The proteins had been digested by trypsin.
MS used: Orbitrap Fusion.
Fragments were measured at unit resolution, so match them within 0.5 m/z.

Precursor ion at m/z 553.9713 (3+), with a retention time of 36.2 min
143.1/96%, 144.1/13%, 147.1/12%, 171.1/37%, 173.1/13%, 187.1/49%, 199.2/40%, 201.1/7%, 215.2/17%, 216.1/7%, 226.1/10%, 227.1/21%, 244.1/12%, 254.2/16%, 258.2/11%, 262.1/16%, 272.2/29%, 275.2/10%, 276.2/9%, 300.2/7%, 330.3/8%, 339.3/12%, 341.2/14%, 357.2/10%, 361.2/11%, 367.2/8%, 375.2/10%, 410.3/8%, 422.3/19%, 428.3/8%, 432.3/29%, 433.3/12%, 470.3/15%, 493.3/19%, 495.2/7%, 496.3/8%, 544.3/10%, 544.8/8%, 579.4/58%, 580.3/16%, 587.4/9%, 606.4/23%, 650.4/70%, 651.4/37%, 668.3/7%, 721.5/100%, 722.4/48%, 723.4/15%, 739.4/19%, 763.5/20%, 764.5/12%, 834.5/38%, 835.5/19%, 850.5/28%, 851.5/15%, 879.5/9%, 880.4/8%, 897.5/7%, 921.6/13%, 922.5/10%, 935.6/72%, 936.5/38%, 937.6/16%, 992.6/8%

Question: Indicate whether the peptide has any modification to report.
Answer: No, none to report.

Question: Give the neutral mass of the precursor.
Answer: It is 1658.892 Da, since (m/z − 1.00728) × 3 gives that value.

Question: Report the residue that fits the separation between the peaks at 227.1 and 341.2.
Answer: A difference of 114.1 is observed; it matches asparagine (N), residue mass 114.0.

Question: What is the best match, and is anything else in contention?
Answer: IINEPTAASLAFGLDK
Conf.: confident, 99%

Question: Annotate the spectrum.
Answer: 147.1 = y1, 199.2 = a2, 227.1 = b2, 262.1 = y2, 341.2 = b3, 357.2 = y3-H2O, 375.2 = y3, 432.3 = y4, 470.3 = b4, 579.4 = y5, 580.3 = y5 M+1, 650.4 = y6, 651.4 = y6 M+1, 668.3 = b6, 721.5 = b7-H2O, 722.4 = b7-H2O M+1, 739.4 = b7, 763.5 = y7, 764.5 = y7 M+1, 850.5 = y8, 851.5 = y8 M+1, 879.5 = b9-H2O, 897.5 = b9, 921.6 = y9, 922.5 = y9 M+1, 992.6 = y10

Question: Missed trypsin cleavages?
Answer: No, none.

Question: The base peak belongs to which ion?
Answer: The signal at m/z 721.5 is annotated b7-H2O: the first 7 residues (IINEPTA), charge 1+ after loss of water.

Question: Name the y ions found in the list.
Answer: y1, y2, y3, y4, y5, y6, y7, y8, y9 and y10.